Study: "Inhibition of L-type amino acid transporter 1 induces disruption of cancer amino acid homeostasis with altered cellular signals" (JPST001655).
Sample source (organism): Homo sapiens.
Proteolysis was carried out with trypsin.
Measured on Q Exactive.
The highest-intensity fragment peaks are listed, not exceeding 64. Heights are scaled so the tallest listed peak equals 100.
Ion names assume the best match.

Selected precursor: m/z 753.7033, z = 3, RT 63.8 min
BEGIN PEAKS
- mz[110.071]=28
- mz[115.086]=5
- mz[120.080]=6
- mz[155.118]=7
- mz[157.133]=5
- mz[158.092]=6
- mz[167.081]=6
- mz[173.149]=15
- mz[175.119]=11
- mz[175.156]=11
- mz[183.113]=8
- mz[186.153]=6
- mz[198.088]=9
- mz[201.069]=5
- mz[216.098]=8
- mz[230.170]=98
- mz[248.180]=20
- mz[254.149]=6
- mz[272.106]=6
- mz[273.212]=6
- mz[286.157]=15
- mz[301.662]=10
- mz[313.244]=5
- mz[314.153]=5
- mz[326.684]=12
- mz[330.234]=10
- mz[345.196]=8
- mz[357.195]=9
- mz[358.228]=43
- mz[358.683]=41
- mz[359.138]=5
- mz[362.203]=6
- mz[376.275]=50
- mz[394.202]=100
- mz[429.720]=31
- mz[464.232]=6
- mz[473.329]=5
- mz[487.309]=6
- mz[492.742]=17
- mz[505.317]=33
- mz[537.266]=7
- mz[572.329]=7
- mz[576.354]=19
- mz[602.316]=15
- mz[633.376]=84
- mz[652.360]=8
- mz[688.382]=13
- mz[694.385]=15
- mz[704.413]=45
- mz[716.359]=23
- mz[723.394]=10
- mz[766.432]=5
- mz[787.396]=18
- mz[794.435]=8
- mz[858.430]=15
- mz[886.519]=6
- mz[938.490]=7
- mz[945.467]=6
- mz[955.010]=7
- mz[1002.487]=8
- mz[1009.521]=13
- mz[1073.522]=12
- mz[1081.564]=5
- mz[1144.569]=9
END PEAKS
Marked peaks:
376.275,y1 +K(+229.16)
505.317,y2 +E
576.354,y3 +A
633.376,y4 +G
704.413,y5 +A
358.228,b1 +(+229.16)-Q
602.316,b3 +PM(+15.99)
716.359,b4 +N
787.396,b5 +A
858.430,b6 +A
945.467,b7 +S
1002.487,b8 +G
1073.522,b9 +A
1144.569,b10 +A
487.309,y2-H2O
886.519,y7-H3PO4
652.360,b4-CH4SO
723.394,b5-CH4SO
794.435,b6-CH4SO
938.490,b8-CH4SO
1009.521,b9-CH4SO
330.234,a1
198.088,ASG-H2O internal
216.098,ASG internal
359.138,PM(+15.99)N internal
230.170,cleaved tag
Top hit: (+229.16)-QPM(+15.99)NAASGAAMS(+79.97)LAGAEK(+229.16) - 99%
Elemental formula: C85[13C]8H158N23[15N]2O33PS2
Calculated mass: 2258.0842 Da
Error: +1.7 ppm
Matched intensity: 54%
Bond coverage: 14 of 17
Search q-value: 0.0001
Protein match: Amino acid transporter heavy chain SLC3A2 (SLC3A2, P08195)
Residues: 123-140
Neutral mass: 2258.088 Da